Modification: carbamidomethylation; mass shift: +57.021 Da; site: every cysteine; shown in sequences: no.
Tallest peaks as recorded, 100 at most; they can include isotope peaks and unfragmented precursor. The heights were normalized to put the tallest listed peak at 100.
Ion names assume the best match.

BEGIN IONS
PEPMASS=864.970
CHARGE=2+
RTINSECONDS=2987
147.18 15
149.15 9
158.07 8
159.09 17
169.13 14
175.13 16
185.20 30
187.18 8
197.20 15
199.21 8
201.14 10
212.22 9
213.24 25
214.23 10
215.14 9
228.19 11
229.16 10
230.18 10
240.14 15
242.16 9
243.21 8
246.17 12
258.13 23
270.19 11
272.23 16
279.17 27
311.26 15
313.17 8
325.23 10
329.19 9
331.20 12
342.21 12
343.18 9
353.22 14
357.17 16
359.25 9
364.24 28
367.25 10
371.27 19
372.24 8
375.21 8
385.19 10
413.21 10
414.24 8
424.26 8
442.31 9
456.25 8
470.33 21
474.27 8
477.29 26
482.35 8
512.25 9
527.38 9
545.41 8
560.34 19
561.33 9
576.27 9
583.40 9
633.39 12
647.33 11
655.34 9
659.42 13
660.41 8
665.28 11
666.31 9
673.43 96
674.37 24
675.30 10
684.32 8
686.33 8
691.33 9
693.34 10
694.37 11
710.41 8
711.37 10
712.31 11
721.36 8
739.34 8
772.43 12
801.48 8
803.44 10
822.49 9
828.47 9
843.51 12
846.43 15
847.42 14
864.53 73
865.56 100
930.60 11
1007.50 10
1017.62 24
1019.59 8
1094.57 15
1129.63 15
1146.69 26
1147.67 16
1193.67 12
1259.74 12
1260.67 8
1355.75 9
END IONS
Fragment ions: y1 +K 147.18 | y3 +GC 364.24 | y4 +I 477.29 | y5 +V 576.27 | y6 +P 673.43 | y7 +V 772.43 | y8 +A 843.51 | y9 +S 930.60 | y10 +S 1017.62 | y11 +E 1146.69 | y12 +I 1259.74 | b2 +IV 213.24 | b3 +E 342.21 | b4 +Q 470.33 | b5 +I 583.40 | b6 +E 712.31 | y11-NH3 1129.63 | a2 185.20 | a4 442.31 | b6-H2O or y13^2 694.37 | y6+i 674.37 | y11+i 1147.67 | y12+i 1260.67
Likeliest peptide: IVEQIESSAVPVIGCK (99%)
Modifications: only the fixed ones | Molecular formula: C75H129N19O25S | Calculated mass: 1727.9128 Da | Explained intensity: 32% | Backbone bonds with an ion: 13 of 15 | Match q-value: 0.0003 | Protein match: Uncharacterized protein (Tb10.6k15.3040, Q38AK3) | Position in protein: 429-444 | Protein's organism: Trypanosoma brucei | Measured neutral mass: 1727.925 Da | Order taken from the database: I1-V2, G14-C15

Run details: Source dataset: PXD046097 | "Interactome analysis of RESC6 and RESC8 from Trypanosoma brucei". The sample is from Trypanosoma brucei. Recorded for this sample: strain: procyclic form 29-13; material: mitochondrial extract; extract: streptavidin pulldown of biotinylated proteins; genotype: RESC8-TurboID, RESC14 RNAi. Enzyme used for proteolysis: trypsin. MS2 spectra: HCD, acquired on Orbitrap Fusion Lumos. The fragment scans are low resolution (about ±0.5 m/z).